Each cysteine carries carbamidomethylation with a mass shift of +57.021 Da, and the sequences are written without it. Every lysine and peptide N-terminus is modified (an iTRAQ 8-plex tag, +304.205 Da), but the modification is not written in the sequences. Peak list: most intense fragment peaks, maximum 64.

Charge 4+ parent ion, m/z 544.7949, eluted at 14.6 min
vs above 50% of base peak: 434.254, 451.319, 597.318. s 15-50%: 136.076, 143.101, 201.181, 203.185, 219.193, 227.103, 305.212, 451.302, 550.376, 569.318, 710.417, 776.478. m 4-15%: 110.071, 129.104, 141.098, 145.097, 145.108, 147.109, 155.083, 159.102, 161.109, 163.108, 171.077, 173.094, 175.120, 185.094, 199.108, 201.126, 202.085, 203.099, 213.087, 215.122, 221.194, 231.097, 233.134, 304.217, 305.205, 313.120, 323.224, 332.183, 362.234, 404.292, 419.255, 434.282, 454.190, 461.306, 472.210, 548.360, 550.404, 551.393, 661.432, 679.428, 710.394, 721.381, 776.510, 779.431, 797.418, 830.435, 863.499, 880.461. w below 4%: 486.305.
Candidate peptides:
1) EYISTATENSPEVK, very high, 99%
Modifications: only the fixed ones; Formula: C81[13C]14H154N22[15N]2O33; Mass error: -0.7 ppm; Share of listed intensity explained: 52%; Cleavages seen: 8 of 13; Neutral mass: 2175.150 Da; Order not fixed by the main ion series: S4-N9
Annotated peaks: Y immonium (136.076), internal-PE-CO (199.108), internal-TE-H2O (213.087), internal-PE (227.103), internal-TE (231.097), cleaved tag (305.212), b_1 (434.254), y_1 (451.319), y_2 (550.376), a_2 (569.318), b_2 (597.318), y_3 (679.428), b_3 (710.394), y_4 (776.478), b_4-H2O (779.431), y_5 (863.499), b_5-H2O (880.461)

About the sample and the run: Species of origin: Arachis hypogaea. The sample: run type: fraction series; material: shell; extract: high-pH reversed-phase peptide fraction; itraq channels: mixed treatment conditions. Digestion of the proteins employed trypsin. Instrument for these spectra: TripleTOF 5600.